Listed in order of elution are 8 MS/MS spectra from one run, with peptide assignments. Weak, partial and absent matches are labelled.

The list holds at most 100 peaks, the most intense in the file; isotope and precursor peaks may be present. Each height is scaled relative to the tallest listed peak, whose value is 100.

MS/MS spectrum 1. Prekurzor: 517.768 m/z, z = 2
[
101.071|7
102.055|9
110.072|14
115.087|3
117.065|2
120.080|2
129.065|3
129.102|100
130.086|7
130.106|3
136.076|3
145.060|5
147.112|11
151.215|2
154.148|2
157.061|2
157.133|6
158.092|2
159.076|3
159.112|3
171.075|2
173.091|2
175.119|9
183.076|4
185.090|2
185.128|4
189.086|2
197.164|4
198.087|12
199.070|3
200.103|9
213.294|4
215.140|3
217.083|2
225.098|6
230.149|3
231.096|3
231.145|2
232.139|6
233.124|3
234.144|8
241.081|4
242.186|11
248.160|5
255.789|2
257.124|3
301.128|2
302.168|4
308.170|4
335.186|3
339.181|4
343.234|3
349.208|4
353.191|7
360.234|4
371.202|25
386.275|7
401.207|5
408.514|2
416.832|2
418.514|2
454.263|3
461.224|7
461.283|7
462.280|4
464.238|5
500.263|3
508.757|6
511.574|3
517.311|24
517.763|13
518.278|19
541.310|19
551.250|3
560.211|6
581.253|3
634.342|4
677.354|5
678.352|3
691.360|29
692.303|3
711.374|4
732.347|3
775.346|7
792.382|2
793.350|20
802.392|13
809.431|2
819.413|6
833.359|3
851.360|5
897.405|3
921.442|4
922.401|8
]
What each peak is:
147.112,y1
234.144,y2
371.202,y3
541.310,y5
692.303,y6
793.350,y7
921.442,y8
461.224,y8^2
242.186,b2
343.234,b3
551.250,b5
129.102,y1-H2O
130.086,y1-NH3
353.191,y3-H2O
775.346,y7-H2O
508.757,precursor-H2O^2
308.170,internal GIH
110.072,H immonium
130.106,y1-H2O 13C
Peptide: LKTC[Trioxidation]GIHSK [fairly confident]
Molecular formula: C42H75N13O15S
Intensity explained: 42%
Species: Mus musculus

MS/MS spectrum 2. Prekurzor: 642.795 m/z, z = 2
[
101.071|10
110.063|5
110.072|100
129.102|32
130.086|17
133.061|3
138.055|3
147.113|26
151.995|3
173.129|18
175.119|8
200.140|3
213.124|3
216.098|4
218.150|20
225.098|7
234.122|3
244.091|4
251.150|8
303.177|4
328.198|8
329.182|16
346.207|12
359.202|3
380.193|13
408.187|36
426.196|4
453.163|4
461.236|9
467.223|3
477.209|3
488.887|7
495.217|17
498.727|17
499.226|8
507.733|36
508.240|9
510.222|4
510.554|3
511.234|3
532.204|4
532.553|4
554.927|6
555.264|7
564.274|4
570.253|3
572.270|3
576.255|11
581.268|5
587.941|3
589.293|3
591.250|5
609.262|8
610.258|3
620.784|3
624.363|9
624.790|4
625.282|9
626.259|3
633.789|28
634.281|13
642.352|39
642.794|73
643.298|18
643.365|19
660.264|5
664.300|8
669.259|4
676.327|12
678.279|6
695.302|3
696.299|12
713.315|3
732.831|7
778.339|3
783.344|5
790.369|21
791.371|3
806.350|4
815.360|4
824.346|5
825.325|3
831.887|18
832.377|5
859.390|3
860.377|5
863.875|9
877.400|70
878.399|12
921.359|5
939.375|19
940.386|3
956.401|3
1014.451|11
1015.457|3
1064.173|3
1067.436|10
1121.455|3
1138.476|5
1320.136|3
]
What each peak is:
147.113,y1
218.150,y2
346.207,y3
461.236,y4
589.293,y5
676.327,y6
790.369,y7
877.400,y8
1014.451,y9
507.733,y9^2
564.274,y10^2
408.187,b3
495.217,b4
609.262,b5
696.299,b6
824.346,b7
939.375,b8
1067.436,b9
1138.476,b10
129.102,y1-H2O
130.086,y1-NH3
200.140,y2-H2O
328.198,y3-H2O
329.182,y3-NH3
572.270,y5-NH3
859.390,y8-H2O
860.377,y8-NH3
498.727,y9-H2O^2
555.264,y10-H2O^2
477.209,b4-H2O
591.250,b5-H2O
678.279,b6-H2O
806.350,b7-H2O
921.359,b8-H2O
1121.455,b10-NH3
380.193,a3
467.223,a4
581.268,a5
633.789,precursor-H2O^2
634.281,precursor-NH3^2
642.794,precursor^2
216.098,internal SQ
225.098,internal HS
244.091,internal QD
251.150,internal LH
101.071,Q immonium
110.072,H immonium
499.226,y9-H2O^2 13C
508.240,y9^2 13C
643.298,precursor^2 13C
791.371,y7 13C
878.399,y8 13C
940.386,b8 13C
1015.457,y9 13C
Peptide: [Formyl]-ELHSNSQDQAK [fairly confident]
Molecular formula: C51H81N17O22
Intensity explained: 74%
Species: Mus musculus

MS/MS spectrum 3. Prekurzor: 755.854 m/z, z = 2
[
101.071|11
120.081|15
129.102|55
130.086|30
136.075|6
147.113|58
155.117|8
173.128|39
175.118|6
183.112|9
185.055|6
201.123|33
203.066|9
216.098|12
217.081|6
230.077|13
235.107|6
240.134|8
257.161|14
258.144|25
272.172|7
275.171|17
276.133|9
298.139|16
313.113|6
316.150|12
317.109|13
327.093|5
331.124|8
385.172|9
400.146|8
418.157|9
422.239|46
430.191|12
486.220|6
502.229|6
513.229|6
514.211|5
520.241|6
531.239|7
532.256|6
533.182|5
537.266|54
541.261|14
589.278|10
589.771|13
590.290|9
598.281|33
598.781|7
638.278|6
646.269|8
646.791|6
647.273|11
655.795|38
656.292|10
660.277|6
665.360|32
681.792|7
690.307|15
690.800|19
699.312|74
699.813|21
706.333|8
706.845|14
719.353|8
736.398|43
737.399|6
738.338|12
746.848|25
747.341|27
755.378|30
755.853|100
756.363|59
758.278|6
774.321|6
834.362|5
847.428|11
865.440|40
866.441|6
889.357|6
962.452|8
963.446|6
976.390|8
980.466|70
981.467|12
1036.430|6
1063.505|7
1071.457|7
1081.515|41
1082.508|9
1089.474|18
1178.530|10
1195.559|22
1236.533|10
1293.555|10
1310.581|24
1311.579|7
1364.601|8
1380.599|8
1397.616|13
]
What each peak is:
147.113,y1
275.171,y2
422.239,y3
537.266,y4
665.360,y5
736.398,y6
865.440,y7
980.466,y8
1081.515,y9
541.261,y9^2
1195.559,y10
598.281,y10^2
1310.581,y11
655.795,y11^2
1397.616,y12
699.312,y12^2
201.123,b2
316.150,b3
430.191,b4
531.239,b5
646.269,b6
1089.474,b10
1236.533,b11
1364.601,b12
129.102,y1-H2O
130.086,y1-NH3
257.161,y2-H2O
258.144,y2-NH3
520.241,y4-NH3
847.428,y7-H2O
962.452,y8-H2O
1063.505,y9-H2O
532.256,y9-H2O^2
1178.530,y10-NH3
589.278,y10-H2O^2
589.771,y10-NH3^2
1293.555,y11-NH3
646.791,y11-H2O^2
1380.599,y12-NH3
690.307,y12-H2O^2
690.800,y12-NH3^2
183.112,b2-H2O
298.139,b3-H2O
513.229,b5-H2O
514.211,b5-NH3
758.278,b7-NH3
1071.457,b10-H2O
173.128,a2
746.848,precursor-H2O^2
747.341,precursor-NH3^2
755.853,precursor^2
185.055,internal SD-H2O
203.066,internal SD
216.098,internal NT
217.081,internal TD
230.077,internal DN
276.133,internal FQ
313.113,internal DNT-H2O
317.109,internal SDN
331.124,internal DNT
418.157,internal SDNT
101.071,Q immonium
120.081,F immonium
598.781,y10^2 13C
656.292,y11^2 13C
699.813,y12^2 13C
737.399,y6 13C
866.441,y7 13C
981.467,y8 13C
1082.508,y9 13C
1311.579,y11 13C
Peptide: LSDNTDEAKDFQK [confident]
Molecular formula: C63H99N17O26
Intensity explained: 83%
Species: Mus musculus

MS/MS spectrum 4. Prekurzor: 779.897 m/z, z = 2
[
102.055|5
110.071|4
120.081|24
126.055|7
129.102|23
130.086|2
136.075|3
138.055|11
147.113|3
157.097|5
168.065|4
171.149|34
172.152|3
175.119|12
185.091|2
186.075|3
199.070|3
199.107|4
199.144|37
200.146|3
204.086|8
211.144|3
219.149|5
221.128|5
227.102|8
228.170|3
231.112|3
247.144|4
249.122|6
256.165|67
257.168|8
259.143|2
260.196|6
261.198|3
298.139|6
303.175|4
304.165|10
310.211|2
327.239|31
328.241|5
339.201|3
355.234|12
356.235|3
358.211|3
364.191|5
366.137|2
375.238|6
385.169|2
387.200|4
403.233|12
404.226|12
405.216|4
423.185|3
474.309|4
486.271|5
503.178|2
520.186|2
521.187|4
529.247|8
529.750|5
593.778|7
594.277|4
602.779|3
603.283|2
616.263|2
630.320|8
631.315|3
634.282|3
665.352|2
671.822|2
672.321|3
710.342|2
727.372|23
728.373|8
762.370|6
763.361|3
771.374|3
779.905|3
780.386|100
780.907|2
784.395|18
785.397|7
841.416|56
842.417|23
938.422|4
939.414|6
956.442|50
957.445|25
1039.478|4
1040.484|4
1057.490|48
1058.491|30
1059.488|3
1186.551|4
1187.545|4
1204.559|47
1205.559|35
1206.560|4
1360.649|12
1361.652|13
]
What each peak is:
175.119,y1
303.175,y2
404.226,y3
630.320,y5
727.372,y6
784.395,y7
841.416,y8
956.442,y9
1057.490,y10
529.247,y10^2
1204.559,y11
602.779,y11^2
1360.649,y13
199.144,b2
256.165,b3
355.234,b4
387.200,y3-NH3
710.342,y6-NH3
939.414,y9-NH3
1039.478,y10-H2O
1186.551,y11-H2O
593.778,y11-H2O^2
671.822,y13-H2O^2
171.149,a2
228.170,a3
327.239,a4
129.102,internal VG-CO
157.097,internal VG
199.107,internal PE-CO
219.149,internal VF-CO
221.128,internal FT-CO
227.102,internal PE
231.112,internal FT-H2O
247.144,internal VF
249.122,internal FT
304.165,internal GVF
403.233,internal VGVF
405.216,internal GVFT
102.055,E immonium
120.081,F immonium
172.152,a2 13C
200.146,b2 13C
257.168,b3 13C
328.241,a4 13C
356.235,b4 13C
529.750,y10^2 13C
594.277,y11-H2O^2 13C
603.283,y11^2 13C
672.321,y13-H2O^2 13C
728.373,y6 13C
785.397,y7 13C
842.417,y8 13C
957.445,y9 13C
1040.484,y10-H2O 13C
1058.491,y10 13C
1059.488,y10 13C2
1187.545,y11-H2O 13C
1205.559,y11 13C
1206.560,y11 13C2
1361.652,y13 13C
Peptide: VVGVFTN[Deamidated]GGPPETQR [confident]
Molecular formula: C68H107N19O23
Intensity explained: 77%
Species: Mus musculus

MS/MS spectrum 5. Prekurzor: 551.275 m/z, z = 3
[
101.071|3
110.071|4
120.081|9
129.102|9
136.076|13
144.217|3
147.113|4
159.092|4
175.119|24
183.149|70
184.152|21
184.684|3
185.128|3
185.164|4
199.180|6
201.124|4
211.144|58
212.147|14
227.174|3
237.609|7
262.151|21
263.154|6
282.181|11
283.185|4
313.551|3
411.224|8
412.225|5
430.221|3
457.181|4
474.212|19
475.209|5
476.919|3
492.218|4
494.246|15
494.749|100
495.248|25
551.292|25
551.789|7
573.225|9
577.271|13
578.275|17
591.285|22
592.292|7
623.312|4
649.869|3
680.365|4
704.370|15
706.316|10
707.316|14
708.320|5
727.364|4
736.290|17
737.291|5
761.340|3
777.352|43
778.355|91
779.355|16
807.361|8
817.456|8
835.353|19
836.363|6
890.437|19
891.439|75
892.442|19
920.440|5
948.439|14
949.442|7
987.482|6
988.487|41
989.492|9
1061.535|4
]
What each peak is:
175.119,y1
492.218,y3
591.285,y4
704.370,y5
817.456,y6
573.225,b5
736.290,b6
835.353,b7
948.439,b8
1061.535,b9
474.212,y3-H2O
237.609,y3-H2O^2
807.361,a7
920.440,a8
136.076,Y immonium
159.092,W immonium
592.292,y4 13C
737.291,b6 13C
836.363,b7 13C
949.442,b8 13C
Peptide: ADRDDYVIIVW[Oxidation]DR [leaning]

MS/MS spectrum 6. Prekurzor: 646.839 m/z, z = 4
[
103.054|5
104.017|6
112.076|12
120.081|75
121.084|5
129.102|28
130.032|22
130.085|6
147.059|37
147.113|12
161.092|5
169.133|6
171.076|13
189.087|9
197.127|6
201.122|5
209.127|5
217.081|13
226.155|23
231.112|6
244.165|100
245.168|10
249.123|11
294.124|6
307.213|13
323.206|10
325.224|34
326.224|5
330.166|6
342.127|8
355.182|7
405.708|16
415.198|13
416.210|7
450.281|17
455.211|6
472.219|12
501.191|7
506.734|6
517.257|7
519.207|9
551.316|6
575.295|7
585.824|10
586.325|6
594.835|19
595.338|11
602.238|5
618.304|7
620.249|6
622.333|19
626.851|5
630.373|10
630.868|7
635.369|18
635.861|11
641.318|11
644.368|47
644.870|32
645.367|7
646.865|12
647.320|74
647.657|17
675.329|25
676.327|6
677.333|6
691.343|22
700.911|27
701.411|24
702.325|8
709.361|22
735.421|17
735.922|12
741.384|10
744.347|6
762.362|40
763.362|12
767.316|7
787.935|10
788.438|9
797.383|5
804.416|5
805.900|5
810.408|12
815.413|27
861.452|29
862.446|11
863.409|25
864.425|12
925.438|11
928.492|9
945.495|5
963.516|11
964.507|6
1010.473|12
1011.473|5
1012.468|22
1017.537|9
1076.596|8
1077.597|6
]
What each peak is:
147.113,y1
244.165,y2
416.210,y4
517.257,y5
618.304,y6
675.329,y7
762.362,y8
863.409,y9
1010.473,y10
226.155,b2
325.224,b3
551.316,b10^2
594.835,b11^2
644.368,b12^2
700.911,b13^2
787.935,b14^2
129.102,y1-H2O
130.085,y1-NH3
744.347,y8-H2O
209.127,b2-NH3
307.213,b3-H2O
585.824,b11-H2O^2
635.369,b12-H2O^2
635.861,b12-NH3^2
161.092,internal TS-CO
169.133,internal PV-CO
171.076,internal TS-H2O
189.087,internal TS
197.127,internal PV
201.122,internal LS
231.112,internal FT-H2O
249.123,internal FT
323.206,internal PPK
342.127,internal PED
455.211,internal PEDL
120.081,F immonium
121.084,F immonium 13C
245.168,y2 13C
326.224,b3 13C
586.325,b11-H2O^2 13C
595.338,b11^2 13C
644.870,b12^2 13C
645.367,b12^2 13C2
676.327,y7 13C
701.411,b13^2 13C
763.362,y8 13C
788.438,b14^2 13C
1011.473,y10 13C
Peptide: KPVPPKPEDLSVIC[Propionamide]FTSGTTGDPK [fairly confident]
Molecular formula: C115H186N28O37S
Intensity explained: 54%
Species: Mus musculus

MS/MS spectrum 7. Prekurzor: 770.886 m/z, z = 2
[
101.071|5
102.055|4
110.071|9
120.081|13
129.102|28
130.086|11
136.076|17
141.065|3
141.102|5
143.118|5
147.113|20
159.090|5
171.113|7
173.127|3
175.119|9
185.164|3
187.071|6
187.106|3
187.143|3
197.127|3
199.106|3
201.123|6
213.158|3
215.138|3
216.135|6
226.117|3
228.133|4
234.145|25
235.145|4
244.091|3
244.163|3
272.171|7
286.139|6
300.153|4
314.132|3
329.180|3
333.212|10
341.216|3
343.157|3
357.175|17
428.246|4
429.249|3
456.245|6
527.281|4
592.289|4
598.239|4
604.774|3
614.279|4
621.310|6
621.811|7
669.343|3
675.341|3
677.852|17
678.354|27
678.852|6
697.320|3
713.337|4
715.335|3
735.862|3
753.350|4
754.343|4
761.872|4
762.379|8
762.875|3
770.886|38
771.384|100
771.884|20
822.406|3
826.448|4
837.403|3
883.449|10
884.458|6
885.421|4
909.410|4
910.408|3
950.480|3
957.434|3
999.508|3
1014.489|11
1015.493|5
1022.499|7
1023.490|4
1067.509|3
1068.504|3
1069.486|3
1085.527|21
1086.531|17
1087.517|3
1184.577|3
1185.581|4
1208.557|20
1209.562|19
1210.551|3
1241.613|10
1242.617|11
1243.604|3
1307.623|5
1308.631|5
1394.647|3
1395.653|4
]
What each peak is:
147.113,y1
234.145,y2
333.212,y3
614.279,y6
713.337,y7
883.449,y9
1014.489,y10
1085.527,y11
1241.613,y13
621.310,y13^2
677.852,y14^2
187.071,b2
300.153,b3
357.175,b4
456.245,b5
527.281,b6
715.335,b8
1208.557,b13
1307.623,b14
1394.647,b15
129.102,y1-H2O
130.086,y1-NH3
216.135,y2-H2O
1067.509,y11-H2O
669.343,y14-NH3^2
329.180,a4
428.246,a5
761.872,precursor-H2O^2
762.379,precursor-NH3^2
770.886,precursor^2
143.118,internal IG-CO
171.113,internal IG
185.164,internal IV-CO
187.106,internal VS
213.158,internal IV
228.133,internal GVA
286.139,internal DIG
341.216,internal IGVA
621.811,y13^2 13C
678.354,y14^2 13C
678.852,y14^2 13C2
762.875,precursor-NH3^2 13C
884.458,y9 13C
1015.493,y10 13C
1068.504,y11-H2O 13C
1086.531,y11 13C
1209.562,b13 13C
1242.617,y13 13C
1308.631,b14 13C
1395.653,b15 13C
Peptide: ADIGVAMGIVGSDVSK with a sodium ion in place of a proton (+21.982 Da); the site is not settled [fairly confident]
Species: Mus musculus

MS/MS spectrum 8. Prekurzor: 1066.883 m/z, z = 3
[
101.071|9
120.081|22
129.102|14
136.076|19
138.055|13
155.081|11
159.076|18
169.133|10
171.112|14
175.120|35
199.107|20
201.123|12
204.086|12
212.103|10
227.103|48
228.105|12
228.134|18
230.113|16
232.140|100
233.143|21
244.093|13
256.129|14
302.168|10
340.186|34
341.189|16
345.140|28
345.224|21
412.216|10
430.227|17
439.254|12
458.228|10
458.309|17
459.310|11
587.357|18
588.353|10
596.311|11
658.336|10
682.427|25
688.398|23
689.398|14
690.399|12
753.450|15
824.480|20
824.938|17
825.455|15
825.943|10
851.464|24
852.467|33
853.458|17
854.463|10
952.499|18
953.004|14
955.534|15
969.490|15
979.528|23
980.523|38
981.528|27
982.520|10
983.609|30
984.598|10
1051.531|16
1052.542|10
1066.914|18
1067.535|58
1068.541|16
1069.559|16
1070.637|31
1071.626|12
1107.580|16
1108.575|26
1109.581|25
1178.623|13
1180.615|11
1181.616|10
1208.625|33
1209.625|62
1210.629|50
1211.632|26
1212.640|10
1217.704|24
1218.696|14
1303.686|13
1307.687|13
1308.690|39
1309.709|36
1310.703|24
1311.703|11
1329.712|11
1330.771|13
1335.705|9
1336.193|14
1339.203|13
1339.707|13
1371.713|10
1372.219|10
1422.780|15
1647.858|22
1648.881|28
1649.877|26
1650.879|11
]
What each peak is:
175.120,y1
587.357,y4
983.609,y8
1070.637,y9
1217.704,y10
1330.771,y11
1335.705,y23^2
159.076,b2
230.113,b3
345.140,b4
458.228,b5
212.103,b3-H2O
430.227,a5
101.071,Q immonium
120.081,F immonium
Peptide: SAADIASEVLQTPVTM[Oxidation]TDLFSPVSIWLLR and a sodium ion in place of a proton (+21.982 Da), position not fixed by the fragments [fairly confident]; alternatively SAADIASEVLQTP[Oxidation]VTMTDLFSPVSIWLLR + a sodium ion in place of a proton (+21.982 Da) (site open) [doubtful]
Species: Mus musculus

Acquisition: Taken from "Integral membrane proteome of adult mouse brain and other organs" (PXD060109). Source organism: Mus musculus. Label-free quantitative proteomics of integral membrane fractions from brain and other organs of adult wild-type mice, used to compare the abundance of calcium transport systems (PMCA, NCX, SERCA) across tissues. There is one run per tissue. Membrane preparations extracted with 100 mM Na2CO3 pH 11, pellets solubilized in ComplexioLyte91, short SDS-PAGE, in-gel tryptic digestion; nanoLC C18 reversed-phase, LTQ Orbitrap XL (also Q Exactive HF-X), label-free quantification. Digested with trypsin.